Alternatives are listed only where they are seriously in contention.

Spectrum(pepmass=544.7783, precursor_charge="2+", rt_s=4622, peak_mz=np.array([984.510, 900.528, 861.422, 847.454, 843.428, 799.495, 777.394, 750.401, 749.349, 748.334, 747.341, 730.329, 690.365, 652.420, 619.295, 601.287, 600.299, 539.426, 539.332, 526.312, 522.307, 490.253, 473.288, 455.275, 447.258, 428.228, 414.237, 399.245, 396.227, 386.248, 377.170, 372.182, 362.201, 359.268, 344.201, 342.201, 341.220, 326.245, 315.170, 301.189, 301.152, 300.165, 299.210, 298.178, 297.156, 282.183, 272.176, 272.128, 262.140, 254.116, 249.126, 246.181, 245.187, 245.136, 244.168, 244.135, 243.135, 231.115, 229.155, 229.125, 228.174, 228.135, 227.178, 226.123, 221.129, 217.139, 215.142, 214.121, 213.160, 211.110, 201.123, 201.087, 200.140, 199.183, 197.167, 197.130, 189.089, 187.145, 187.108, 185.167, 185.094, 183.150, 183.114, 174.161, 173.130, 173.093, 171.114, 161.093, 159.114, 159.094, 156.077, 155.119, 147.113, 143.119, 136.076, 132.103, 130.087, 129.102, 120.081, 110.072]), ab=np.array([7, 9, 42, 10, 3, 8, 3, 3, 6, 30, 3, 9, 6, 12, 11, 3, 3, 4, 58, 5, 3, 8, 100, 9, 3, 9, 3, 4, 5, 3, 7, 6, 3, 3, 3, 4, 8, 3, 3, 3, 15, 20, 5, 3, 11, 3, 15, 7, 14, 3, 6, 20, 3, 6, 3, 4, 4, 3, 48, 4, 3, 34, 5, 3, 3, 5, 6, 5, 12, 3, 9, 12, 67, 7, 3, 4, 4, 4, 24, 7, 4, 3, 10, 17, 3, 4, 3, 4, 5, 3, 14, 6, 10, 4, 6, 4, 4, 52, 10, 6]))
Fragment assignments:
129.102 → y1-H2O
130.087 → y1-NH3
147.113 → y1
200.140 → a2
211.110 → b2-NH3
228.135 → b2
262.140 → y2
341.220 → b3
377.170 → y3
490.253 → y4
601.287 → y5-H2O
619.295 → y5
730.329 → y6-H2O
748.334 → y6
861.422 → y7
Putative IDs:
1. NLIEELDDK: very high
Modifications: none | Molecular formula: C46H77N11O19 | Calculated mass: 1087.5397 Da | Mass error: +2.1 ppm | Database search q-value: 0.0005 | Source protein: Uncharacterized protein si:ch211-14a17.10 isoform X1 (si:ch211-14a17.10, A0AC58HQF3) | Organism: Danio rerio | Peptide ends: one end was not made by the enzyme | Stretches of unproven order: N1-L2

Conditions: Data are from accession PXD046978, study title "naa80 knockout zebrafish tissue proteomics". The sample originates from Danio rerio. Conditions of this sample: material: gut; genotype: wild type. Cleavage enzyme: trypsin. Run on Orbitrap Exploris 480, fragmented with HCD.